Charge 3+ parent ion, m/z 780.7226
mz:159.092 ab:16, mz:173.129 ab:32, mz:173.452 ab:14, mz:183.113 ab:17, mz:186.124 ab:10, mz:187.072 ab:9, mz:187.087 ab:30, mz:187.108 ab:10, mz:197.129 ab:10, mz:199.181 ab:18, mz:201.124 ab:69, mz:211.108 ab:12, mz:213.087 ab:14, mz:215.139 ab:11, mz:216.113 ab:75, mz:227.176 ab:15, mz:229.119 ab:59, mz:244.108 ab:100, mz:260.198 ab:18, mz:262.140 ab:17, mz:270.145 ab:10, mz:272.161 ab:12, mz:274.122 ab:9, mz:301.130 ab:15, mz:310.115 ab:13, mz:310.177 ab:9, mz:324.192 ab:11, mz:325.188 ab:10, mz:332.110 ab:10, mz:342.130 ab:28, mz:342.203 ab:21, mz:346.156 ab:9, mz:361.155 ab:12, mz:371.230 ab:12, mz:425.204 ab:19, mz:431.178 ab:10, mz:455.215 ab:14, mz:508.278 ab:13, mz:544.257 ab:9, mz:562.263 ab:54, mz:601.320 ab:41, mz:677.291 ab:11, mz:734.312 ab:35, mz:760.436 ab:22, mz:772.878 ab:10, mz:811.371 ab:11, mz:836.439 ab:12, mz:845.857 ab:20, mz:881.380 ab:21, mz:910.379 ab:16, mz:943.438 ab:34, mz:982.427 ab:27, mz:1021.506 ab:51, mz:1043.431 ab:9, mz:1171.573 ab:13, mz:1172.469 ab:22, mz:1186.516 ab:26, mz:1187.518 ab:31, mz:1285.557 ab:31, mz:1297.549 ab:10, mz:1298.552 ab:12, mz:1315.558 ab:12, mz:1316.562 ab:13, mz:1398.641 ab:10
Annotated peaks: 201.124: a2; 211.108: b2-H2O; 229.119: b2; 260.198: y2; 324.192: b3-H2O; 332.110: int(DTD); 342.130: int(PED); 342.203: b3; 371.230: y3-H2O; 431.178: int(VDTD); 455.215: int(LPED); 601.320: y5; 772.878: y13++; 943.438: y16++
Leading candidate: EVILPEDN[Deamidated]RVDTDEIPDELK (more likely than not)

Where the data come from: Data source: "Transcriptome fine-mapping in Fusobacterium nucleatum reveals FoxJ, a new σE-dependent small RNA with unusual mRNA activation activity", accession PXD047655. Sample source (organism): Fusobacterium nucleatum subsp. nucleatum ATCC 23726. Sample conditions: strain: ATCC 23726; material: cells; genome: NZ_CP028109.1. Digestion: trypsin. The mass spectrometer used was Orbitrap Fusion, with HCD as the fragmentation method.